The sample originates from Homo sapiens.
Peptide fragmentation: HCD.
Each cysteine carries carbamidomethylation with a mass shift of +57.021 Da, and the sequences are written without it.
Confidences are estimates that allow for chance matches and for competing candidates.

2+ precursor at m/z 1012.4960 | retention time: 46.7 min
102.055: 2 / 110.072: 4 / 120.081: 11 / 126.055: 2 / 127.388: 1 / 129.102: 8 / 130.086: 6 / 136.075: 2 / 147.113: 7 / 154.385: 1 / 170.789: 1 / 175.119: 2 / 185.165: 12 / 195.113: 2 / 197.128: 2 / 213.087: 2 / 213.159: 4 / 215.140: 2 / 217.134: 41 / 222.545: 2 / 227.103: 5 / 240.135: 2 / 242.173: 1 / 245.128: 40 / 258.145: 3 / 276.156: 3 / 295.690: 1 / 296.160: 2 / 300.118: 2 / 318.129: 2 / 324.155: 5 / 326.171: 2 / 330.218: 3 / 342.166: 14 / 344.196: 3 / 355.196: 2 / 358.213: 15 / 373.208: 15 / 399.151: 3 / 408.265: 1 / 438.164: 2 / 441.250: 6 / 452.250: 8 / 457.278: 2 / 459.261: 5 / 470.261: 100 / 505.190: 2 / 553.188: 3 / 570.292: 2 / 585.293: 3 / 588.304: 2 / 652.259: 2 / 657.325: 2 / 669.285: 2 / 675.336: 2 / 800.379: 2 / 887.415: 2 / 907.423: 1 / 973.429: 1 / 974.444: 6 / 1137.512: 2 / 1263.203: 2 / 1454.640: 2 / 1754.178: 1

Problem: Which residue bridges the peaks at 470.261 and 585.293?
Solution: Between the peaks lies a gap of 115.032, matching aspartate (D), for which the residue mass is 115.027.

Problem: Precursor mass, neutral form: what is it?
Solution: Subtract 1.00728 from the m/z and multiply the result by 2: 2022.977 Da.

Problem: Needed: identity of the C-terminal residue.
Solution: Lysine, symbol K.

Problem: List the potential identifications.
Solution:
* VIPFLTESYSSSQDPPEK | 99%

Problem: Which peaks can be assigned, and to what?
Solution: 102.055 is immonium E; 120.081 is immonium F; 129.102 is y1-H2O; 130.086 is y1-NH3; 136.075 is immonium Y; 147.113 is y1; 185.165 is a2; 195.113 is internal PP; 197.128 is internal LT-H2O; 213.087 is internal DP; 213.159 is b2; 215.140 is internal LT; 217.134 is internal PF-CO; 227.103 is internal PE; 245.128 is internal PF; 258.145 is y2-H2O; 276.156 is y2; 300.118 is internal TES-H2O; 318.129 is internal TES; 324.155 is internal PPE; 355.196 is y3-H2O; 358.213 is internal IPF; 373.208 is y3; 452.250 is y4-H2O; 457.278 is b4; 459.261 is internal PFLT; 470.261 is y4; 585.293 is y5; 588.304 is internal PFLTE; 675.336 is internal PFLTES; 800.379 is y7; 887.415 is y8; 974.444 is y9; 1137.512 is y10; 1454.640 is y13